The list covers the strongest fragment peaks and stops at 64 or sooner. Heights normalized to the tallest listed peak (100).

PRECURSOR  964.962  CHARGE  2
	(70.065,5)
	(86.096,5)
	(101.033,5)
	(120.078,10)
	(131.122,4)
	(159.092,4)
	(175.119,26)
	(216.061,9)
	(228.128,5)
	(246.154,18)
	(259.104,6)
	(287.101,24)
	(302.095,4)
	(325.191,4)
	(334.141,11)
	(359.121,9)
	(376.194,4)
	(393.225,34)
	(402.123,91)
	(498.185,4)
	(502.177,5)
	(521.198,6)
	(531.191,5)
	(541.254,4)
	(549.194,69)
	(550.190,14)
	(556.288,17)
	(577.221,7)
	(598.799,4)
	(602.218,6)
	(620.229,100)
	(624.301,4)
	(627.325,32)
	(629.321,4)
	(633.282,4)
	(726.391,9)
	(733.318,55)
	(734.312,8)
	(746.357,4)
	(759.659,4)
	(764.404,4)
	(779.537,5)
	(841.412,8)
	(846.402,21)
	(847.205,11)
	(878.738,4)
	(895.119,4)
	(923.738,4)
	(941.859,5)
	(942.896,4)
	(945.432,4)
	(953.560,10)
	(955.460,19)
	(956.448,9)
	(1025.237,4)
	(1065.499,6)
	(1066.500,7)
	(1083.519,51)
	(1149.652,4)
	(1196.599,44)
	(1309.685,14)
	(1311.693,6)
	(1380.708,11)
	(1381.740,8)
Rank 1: (carb)-GDADFALIQNDVAYFAR
Assignment confidence: 90%
Other contenders: none found
PTMs: carbamylation on the N-terminus; Molecular formula: C86H125N23O28; Theoretical neutral mass: 1927.9064 Da; Explained intensity: 82%; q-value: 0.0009; Protein's organism: Haloferax mediterranei; Neutral mass: 1927.909 Da; Order not shown by the fragments: none
Ions assigned:
* 175.119 = y_1 +R
* 246.154 = y_2 +A
* 393.225 = y_3 +F
* 556.288 = y_4 +Y
* 627.325 = y_5 +A
* 726.391 = y_6 +V
* 841.412 = y_7 +D
* 955.460 = y_8 +N
* 1083.519 = y_9 +Q
* 1196.599 = y_10 +I
* 598.799 = y_10^2+
* 1309.685 = y_11 +L
* 1380.708 = y_12 +A
* 764.404 = y_13^2+ +F
* 101.033 = b_1 +(carb)-G
* 216.061 = b_2 +D
* 287.101 = b_3 +A
* 402.123 = b_4 +D
* 549.194 = b_5 +F
* 620.229 = b_6 +A
* 733.318 = b_7 +L
* 846.402 = b_8 +I
* 376.194 = y_3-NH3
* 1065.499 = y_9-H2O
* 1066.500 = y_9-NH3
* 531.191 = b_5-H2O
* 602.218 = b_6-H2O
* 259.104 = a_3
* 521.198 = a_5
* 956.448 = precursor-NH3^2+
* 302.095 = DAD internal
* 334.141 = ADF internal
* 86.096 = immonium L/I
* 120.078 = immonium F

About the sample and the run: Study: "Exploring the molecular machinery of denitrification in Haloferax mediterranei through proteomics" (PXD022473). Species: Haloferax mediterranei ATCC 33500. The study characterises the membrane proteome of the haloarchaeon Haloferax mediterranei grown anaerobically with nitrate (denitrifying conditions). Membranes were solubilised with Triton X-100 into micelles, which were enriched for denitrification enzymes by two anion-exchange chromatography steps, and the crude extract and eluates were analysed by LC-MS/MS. Recorded for this sample: strain: R-4 (ATCC 33500); material: membrane fraction (detergent micelles); genotype: wild type; treatment: anaerobic with 50 mM nitrate (denitrifying); time: 6 days anaerobic incubation; medium: 20% salt water with 0.5% yeast extract; extract: Triton X-100 solubilised membrane proteins; method: reversed-phase peptide LC, positive ESI QTOF, Auto MS/MS. The proteins underwent trypsin digestion. How were the ions fragmented? By CID.